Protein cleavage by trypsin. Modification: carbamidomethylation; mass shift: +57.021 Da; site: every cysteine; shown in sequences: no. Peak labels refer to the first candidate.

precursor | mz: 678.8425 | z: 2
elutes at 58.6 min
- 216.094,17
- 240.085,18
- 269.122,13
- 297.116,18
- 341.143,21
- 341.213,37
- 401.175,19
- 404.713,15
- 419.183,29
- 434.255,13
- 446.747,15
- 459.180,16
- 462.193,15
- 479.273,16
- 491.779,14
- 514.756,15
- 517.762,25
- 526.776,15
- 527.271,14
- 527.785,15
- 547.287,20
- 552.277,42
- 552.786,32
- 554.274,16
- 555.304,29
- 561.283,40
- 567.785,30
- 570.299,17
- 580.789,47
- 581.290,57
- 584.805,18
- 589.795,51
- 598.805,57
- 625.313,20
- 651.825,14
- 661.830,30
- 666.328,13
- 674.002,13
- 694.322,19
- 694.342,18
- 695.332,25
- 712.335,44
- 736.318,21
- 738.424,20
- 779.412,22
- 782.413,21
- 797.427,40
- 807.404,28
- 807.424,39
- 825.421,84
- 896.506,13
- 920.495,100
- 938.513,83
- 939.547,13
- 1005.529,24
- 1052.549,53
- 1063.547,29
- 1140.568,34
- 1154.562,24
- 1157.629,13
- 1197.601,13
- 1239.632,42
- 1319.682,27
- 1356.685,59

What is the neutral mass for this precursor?
Evaluating 2 × (m/z − 1.00728) gives 1355.670 Da.

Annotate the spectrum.
y5 (419.183), y8 (782.413), b5 (462.193), b7 (712.335), b8 (825.421), b9 (938.513), b10 (1052.549), b10²⁺ (526.776), b11²⁺ (570.299), b12²⁺ (598.805), y5-H2O (401.175), b4-H2O (297.116), b7-H2O (694.322), b8-H2O (807.424), b9-H2O (920.495), b11-H2O²⁺ (561.283), b12-H2O²⁺ (589.795), b13-H2O²⁺ (625.313), a8 (797.427), prec (1356.685)

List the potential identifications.
* EAGGFLHLINSGAA, 0.99

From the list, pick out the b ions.
b5, b7, b8, b9, b10, b11 and b12.

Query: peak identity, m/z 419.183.
For m/z 419.183, the assignment is y5: the last 5 residues (NSGAA), charge 1+.